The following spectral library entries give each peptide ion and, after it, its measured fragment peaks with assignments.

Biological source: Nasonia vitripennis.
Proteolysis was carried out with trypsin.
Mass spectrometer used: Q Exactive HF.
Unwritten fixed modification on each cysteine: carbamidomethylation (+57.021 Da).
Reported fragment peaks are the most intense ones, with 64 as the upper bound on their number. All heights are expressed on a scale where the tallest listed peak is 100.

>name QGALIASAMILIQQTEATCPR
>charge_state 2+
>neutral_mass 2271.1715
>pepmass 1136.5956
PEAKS
1) (175.1188, 21) <y1>
2) (186.0862, 9) <b2>
3) (242.1492, 24) <int. IQ>
4) (257.1240, 39) <b3>
5) (261.1596, 8)
6) (272.1703, 23) <y2>
7) (325.1862, 30)
8) (353.1804, 18) <b4-NH3>
9) (355.2336, 14) <int. LIQ>
10) (370.2076, 32) <b4>
11) (397.1825, 7)
12) (432.2000, 27) <y3>
13) (438.2677, 14)
14) (455.2947, 7) <a5>
15) (466.2633, 23) <b5-NH3>
16) (483.2926, 9) <b5>
17) (510.2652, 7)
18) (533.2493, 15) <y4>
19) (537.3012, 21) <b6-NH3>
20) (604.2844, 27) <y5>
21) (677.3516, 17)
22) (712.3989, 7) <b8>
23) (733.3234, 19) <y6>
24) (826.4062, 16) <b9-NH3>
25) (827.4207, 7)
26) (828.4332, 8)
27) (834.3704, 21) <y7>
28) (843.4376, 26) <b9>
29) (891.4169, 20)
30) (938.5096, 7) <b10-H2O>
31) (939.4969, 8) <b10-NH3>
32) (956.5119, 16) <b10>
33) (962.4349, 42) <y8>
34) (1006.5303, 8)
35) (1073.4805, 8) <y9-NH3>
36) (1074.4694, 8)
37) (1090.4918, 80) <y9>
38) (1106.0476, 7)
39) (1114.0610, 15)
40) (1114.5476, 17)
41) (1118.5476, 15)
42) (1127.0593, 23)
43) (1127.5791, 33) <prec-H2O++>
44) (1128.5564, 20)
45) (1203.5717, 77) <y10>
46) (1204.5923, 43)
47) (1205.5770, 7)
48) (1299.6202, 8) <y11-NH3>
49) (1316.6602, 100) <y11>
50) (1318.6495, 17)
51) (1411.7141, 7) <y12-H2O>
52) (1416.7513, 34)
53) (1418.7284, 15)
54) (1429.7397, 56) <y12>
55) (1431.7268, 8)
56) (1435.6793, 7)
57) (1548.7684, 8)
58) (1560.7859, 62) <y13>
59) (1620.8253, 15)
60) (1631.8154, 42) <y14>
61) (1718.8529, 68) <y15>
62) (1789.8898, 75) <y16>
63) (1791.8617, 27)
64) (1902.9669, 27) <y17>
Certainty: 99%

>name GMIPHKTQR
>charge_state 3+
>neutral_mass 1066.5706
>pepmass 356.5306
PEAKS
1) (84.0813, 64) <imm(K-NH3)>
2) (86.0969, 63) <imm(L/I)>
3) (91.0575, 5)
4) (101.1075, 2) <imm(K)>
5) (104.0531, 2) <imm(M)>
6) (110.0715, 20) <imm(H)>
7) (113.0711, 51)
8) (120.0806, 5)
9) (129.1022, 100)
10) (130.0863, 11)
11) (147.1126, 16)
12) (161.0741, 25) <a2>
13) (162.1022, 2)
14) (166.0610, 8)
15) (171.1495, 2)
16) (175.1187, 10) <y1>
17) (183.1488, 5)
18) (189.0686, 15) <b2>
19) (191.1173, 4)
20) (197.1642, 19)
21) (207.1235, 7)
22) (211.1430, 4)
23) (217.1364, 7)
24) (221.1297, 4)
25) (224.1747, 5)
26) (225.1590, 7)
27) (226.1185, 18)
28) (226.1548, 6)
29) (235.1183, 23)
30) (242.1857, 6)
31) (244.1654, 39)
32) (247.6292, 2)
33) (249.1847, 10)
34) (256.1461, 4) <y6+++>
35) (266.1603, 5)
36) (268.1654, 2)
37) (285.0097, 2)
38) (286.0092, 5)
39) (287.0060, 4)
40) (290.6744, 2)
41) (299.6860, 4)
42) (326.1877, 4) <y5-H2O++>
43) (335.1923, 52) <y5++>
44) (340.1847, 10)
45) (347.2187, 12)
46) (350.2022, 2)
47) (354.2108, 2)
48) (359.0262, 6)
49) (374.7136, 6) <y6-H2O++>
50) (380.7099, 2)
51) (381.2065, 2)
52) (383.7188, 67) <y6++>
53) (404.2240, 13) <y3>
54) (431.2533, 2) <y7-H2O++>
55) (440.2599, 8) <y7++>
56) (442.2750, 4)
57) (466.2777, 4)
58) (469.2764, 59)
59) (495.2908, 5)
60) (532.3197, 31) <y4>
61) (582.3596, 13)
62) (598.3618, 5)
63) (669.3784, 12) <y5>
64) (766.4336, 2) <y6>
Certainty: 99%

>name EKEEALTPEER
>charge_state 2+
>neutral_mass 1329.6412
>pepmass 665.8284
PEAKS
1) (110.0713, 5)
2) (129.1021, 100)
3) (130.0864, 6)
4) (147.1122, 9)
5) (175.1184, 22) <y1>
6) (185.0909, 7)
7) (187.1428, 6)
8) (195.1115, 5)
9) (222.1243, 5)
10) (240.1337, 68) <b2-H2O>
11) (244.1653, 5)
12) (258.1444, 14) <b2>
13) (260.0557, 4)
14) (302.1888, 5)
15) (304.1595, 21) <y2>
16) (351.1643, 6)
17) (369.1742, 9) <b3-H2O>
18) (387.1872, 17) <b3>
19) (498.2164, 6) <b4-H2O>
20) (530.2563, 58) <y4>
21) (569.2625, 7)
22) (587.2748, 5)
23) (601.3027, 22) <y10++>
24) (601.8120, 5)
25) (631.3049, 51) <y5>
26) (648.3170, 8)
27) (656.8209, 32) <prec-H2O++>
28) (657.3337, 19)
29) (678.3419, 6)
30) (682.3396, 7) <b6-H2O>
31) (700.3559, 5) <b6>
32) (744.3878, 42) <y6>
33) (783.3756, 6)
34) (815.4261, 49) <y7>
35) (816.4138, 8)
36) (905.4572, 5)
37) (944.4695, 46) <y8>
38) (1073.5106, 71) <y9>
Certainty: 99%